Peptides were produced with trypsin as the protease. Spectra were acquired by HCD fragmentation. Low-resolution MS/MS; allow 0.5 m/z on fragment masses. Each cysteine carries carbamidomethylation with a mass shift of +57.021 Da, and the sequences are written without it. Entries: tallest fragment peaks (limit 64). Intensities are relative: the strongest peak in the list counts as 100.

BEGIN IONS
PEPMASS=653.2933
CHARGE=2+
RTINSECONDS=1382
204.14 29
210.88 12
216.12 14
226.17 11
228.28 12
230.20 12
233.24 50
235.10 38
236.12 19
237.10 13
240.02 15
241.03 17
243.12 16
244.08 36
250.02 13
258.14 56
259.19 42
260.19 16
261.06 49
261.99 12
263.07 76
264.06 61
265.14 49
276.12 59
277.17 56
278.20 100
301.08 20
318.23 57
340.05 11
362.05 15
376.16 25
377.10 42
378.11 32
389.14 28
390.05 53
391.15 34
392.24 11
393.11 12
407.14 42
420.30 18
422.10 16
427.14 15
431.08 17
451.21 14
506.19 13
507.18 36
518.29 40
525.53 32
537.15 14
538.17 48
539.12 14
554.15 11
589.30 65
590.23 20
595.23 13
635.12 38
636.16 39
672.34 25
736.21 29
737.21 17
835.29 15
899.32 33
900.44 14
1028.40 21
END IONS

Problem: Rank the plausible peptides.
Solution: YNEYM[Oxidation]ASINGK, 0.99

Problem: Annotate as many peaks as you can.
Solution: 204.14: y2; 318.23: y3; 518.29: y5; 589.30: y6; 899.32: y8; 1028.40: y9; 278.20: b2; 407.14: b3; 261.06: b2-NH3; 389.14: b3-H2O; 250.02: a2; 590.23: y6 M+1; 900.44: y8 M+1

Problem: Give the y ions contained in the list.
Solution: y2, y3, y5, y6, y8 and y9.